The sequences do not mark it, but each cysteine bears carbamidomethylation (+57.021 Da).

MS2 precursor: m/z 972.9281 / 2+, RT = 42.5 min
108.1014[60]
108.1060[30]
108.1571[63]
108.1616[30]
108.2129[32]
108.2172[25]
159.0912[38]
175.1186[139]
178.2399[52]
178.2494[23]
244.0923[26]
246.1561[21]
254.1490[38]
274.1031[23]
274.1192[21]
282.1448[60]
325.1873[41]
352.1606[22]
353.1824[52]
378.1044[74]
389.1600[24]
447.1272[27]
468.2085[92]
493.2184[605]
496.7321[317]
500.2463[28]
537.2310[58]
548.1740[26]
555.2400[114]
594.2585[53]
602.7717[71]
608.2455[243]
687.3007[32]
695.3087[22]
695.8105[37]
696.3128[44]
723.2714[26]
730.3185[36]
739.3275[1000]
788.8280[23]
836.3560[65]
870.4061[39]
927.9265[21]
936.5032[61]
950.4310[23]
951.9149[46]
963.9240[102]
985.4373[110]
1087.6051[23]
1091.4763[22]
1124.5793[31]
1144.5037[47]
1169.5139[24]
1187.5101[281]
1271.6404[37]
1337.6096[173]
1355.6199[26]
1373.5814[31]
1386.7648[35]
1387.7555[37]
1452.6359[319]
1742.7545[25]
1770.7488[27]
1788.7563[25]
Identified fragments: 175.1186 is y1; 246.1561 is y2; 493.2184 is y4; 608.2455 is y5; 723.2714 is y6; 836.3560 is y7; 496.7321 is y8^2+; 602.7717 is y10^2+; 695.8105 is y11^2+; 739.3275 is y12^2+; 282.1448 is b3; 353.1824 is b4; 468.2085 is b5; 555.2400 is b6; 1337.6096 is b12; 1452.6359 is b13; 1770.7488 is b16; 389.1600 is y3-NH3; 1187.5101 is y10-NH3; 594.2585 is y10-NH3^2+; 1373.5814 is y11-NH3; 687.3007 is y11-NH3^2+; 730.3185 is y12-H2O^2+; 537.2310 is b6-H2O; 254.1490 is a3; 325.1873 is a4; 963.9240 is p-H2O^2+; 274.1031 is internal ADS; 274.1192 is internal SW; 500.2463 is internal DRLD; 159.0912 is Imm-W; 696.3128 is y11^2+ isotope
Putative peptide: (-17.03)-QGIADSWPDRLDDSCAR
Assignment confidence: 0.99
Lower-ranked matches: none
Formula: C80H121N25O30S
Theoretical neutral mass: 1943.8432 Da
Error: -0.8 ppm
Bonds covered: 12 of 16
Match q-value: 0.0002
Neutral mass: 1943.842 Da
Order not fixed by the main ion series: Q1-I3, P8-D9, S14-C15

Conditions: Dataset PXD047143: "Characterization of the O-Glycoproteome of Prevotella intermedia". This one is from Prevotella intermedia ATCC 25611 = DSM 20706. Sample details: strain: ATCC 25611. Peptides were produced with trypsin as the protease. The mass spectrometer used was Orbitrap Fusion Lumos, with HCD as the fragmentation method.